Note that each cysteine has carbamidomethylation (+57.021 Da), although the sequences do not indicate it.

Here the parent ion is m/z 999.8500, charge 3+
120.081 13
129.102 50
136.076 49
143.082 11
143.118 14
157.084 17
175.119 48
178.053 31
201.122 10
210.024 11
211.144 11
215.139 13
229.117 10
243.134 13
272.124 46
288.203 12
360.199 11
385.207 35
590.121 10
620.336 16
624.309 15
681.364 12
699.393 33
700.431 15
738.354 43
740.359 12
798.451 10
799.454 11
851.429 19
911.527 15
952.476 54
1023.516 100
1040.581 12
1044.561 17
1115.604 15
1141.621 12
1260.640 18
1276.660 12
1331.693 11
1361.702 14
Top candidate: RFGPLQVLETYGLTEGNVATINYTGQR
Conf.: probable
Modifications: none; Molecular formula: C133H209N37O42; Calculated mass: 2996.5356 Da; Precursor mass error: -2.5 ppm; Share of listed intensity explained: 58%; Backbone bonds with an ion: 13 of 26; Protein: Long-chain fatty acid transport protein 3 (SLC27A3, Q5K4L6); Measured neutral mass: 2996.528 Da; Residues the ladder does not order: R1-Q6, Y11-G12, L13-V18, Y23-T24, G25-Q26
Assigned peaks:
- immonium F, 120.081
- immonium Y, 136.076
- y1, 175.119
- internal PL, 211.144
- internal LT, 215.139
- internal LE, 243.134
- y3, 360.199
- y5, 624.309
- b12^2+, 681.364
- b6, 699.393
- y6, 738.354
- b7, 798.451
- y7, 851.429
- b8, 911.527
- y8, 952.476
- y9, 1023.516
- b9, 1040.581
- b10, 1141.621
- b23-NH3^2+, 1260.640
- b12, 1361.702

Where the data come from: Organism(s): Homo sapiens. The sample: material: peripheral blood mononuclear cells; treatment: inflammatory stimulation; extract: cytoplasmic protein fraction; method: Q Exactive, shotgun LC-MS/MS. Proteins were proteolysed with trypsin. Fragment ions were generated by HCD.